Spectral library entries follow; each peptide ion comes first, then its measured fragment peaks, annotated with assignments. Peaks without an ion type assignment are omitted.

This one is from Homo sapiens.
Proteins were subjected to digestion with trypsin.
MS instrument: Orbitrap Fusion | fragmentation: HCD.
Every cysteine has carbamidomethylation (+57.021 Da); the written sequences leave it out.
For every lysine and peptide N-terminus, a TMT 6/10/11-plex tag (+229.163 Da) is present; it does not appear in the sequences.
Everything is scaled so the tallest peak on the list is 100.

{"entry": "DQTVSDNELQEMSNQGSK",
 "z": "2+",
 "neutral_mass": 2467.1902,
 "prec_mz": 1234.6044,
 "Mz": [230.1702, 345.1970, 376.2756, 445.2611, 463.3080, 473.2561, 520.3294, 546.3093, 556.2932, 574.3038, 631.3611, 645.3775, 648.3885, 655.3629, 673.3725, 745.4074, 760.4050, 762.4316, 832.4380, 849.4636, 857.4241, 875.4317, 980.5043, 989.4751, 1090.5216, 1109.5475, 1118.5175, 1203.6029, 1219.5963, 1220.5851, 1225.5988, 1226.0928, 1231.6011, 1237.6055, 1332.6727, 1350.6881, 1359.6599, 1479.7317, 1488.7024, 1576.7507, 1593.7758, 1619.7460, 1706.7703, 1708.7990, 1778.8062, 1795.8345, 1820.8220, 1894.9067],
 "height": [48, 42, 25, 9, 14, 22, 42, 11, 6, 44, 6, 16, 23, 8, 48, 4, 18, 22, 3, 43, 5, 73, 34, 16, 10, 30, 40, 6, 4, 10, 39, 100, 25, 24, 4, 20, 21, 9, 20, 7, 28, 9, 4, 7, 4, 19, 4, 4],
 "annotation": ["cleaved tag", "b1", "y1", "a2", "y2", "b2", "y3", "a3", "b3-H2O", "b3", "y4-NH3", "a4", "y4", "b4-H2O", "b4", "y5-NH3", "b5", "y5", "y6-NH3", "y6", "b6-H2O", "b6", "y7", "b7", "a8", "y8", "b8", "a9", "y9-H2O", "y9-NH3", "precursor-H2O++", "precursor-NH3++", "b9", "y9", "y10-H2O", "y10", "b10", "y11", "b11", "y12-NH3", "y12", "b12", "b13", "y13", "y14-NH3", "y14", "b14", "y15"]}
Reliability: confident